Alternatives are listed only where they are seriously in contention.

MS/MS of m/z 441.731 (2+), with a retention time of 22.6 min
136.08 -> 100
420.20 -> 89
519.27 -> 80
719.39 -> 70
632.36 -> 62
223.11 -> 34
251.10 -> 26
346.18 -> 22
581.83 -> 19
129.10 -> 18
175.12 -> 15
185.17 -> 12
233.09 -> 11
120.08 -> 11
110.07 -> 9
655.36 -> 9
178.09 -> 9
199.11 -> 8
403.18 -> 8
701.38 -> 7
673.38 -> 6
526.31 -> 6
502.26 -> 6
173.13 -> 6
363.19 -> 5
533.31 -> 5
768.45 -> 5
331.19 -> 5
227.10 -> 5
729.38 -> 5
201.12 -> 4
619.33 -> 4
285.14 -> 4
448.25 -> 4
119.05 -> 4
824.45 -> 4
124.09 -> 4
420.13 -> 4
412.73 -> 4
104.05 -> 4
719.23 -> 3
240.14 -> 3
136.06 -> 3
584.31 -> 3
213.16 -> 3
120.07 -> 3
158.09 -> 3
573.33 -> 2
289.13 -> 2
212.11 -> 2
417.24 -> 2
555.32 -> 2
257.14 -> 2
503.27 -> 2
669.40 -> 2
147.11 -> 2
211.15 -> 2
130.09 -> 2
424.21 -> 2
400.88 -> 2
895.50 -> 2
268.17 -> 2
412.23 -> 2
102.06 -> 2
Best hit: YSLVGGMR
Chance of being right: 99%
Other candidates: none in contention
Modified residues: none
Formula: C38H63N11O11S
Calculated monoisotopic mass: 881.4429 Da
Intensity explained: 73%
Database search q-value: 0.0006
Observed mass: 881.447 Da
Assigned peaks: 104.05 imm(M) | 136.08 imm(Y) | 158.09 y1-NH3 | 173.13 internal SL-CO | 175.12 y1 | 185.17 internal LV-CO | 201.12 internal SL | 213.16 internal LV | 223.11 a2 | 233.09 b2-H2O | 251.10 b2 | 289.13 y2-NH3 | 346.18 b3-H2O | 363.19 y3 | 403.18 y4-NH3 | 420.20 y4 | 519.27 y5 | 632.36 y6 | 701.38 y7-H2O | 719.39 y7

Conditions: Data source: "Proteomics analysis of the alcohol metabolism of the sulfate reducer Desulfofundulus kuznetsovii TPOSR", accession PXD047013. This one is from Desulfofundulus sp. TPOSR. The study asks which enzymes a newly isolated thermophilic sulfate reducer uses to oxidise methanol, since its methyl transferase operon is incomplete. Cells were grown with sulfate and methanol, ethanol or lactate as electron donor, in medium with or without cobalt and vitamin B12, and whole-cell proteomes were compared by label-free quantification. Recorded for this sample: strain: TPOSR (DSM 110707); genome: GCF_011393055.1; material: cells; treatment: lactate (20 mM) as electron donor; time: mid-exponential phase. Proteolysis was carried out with trypsin. Spectra from Orbitrap Exploris 480, fragmentation method HCD.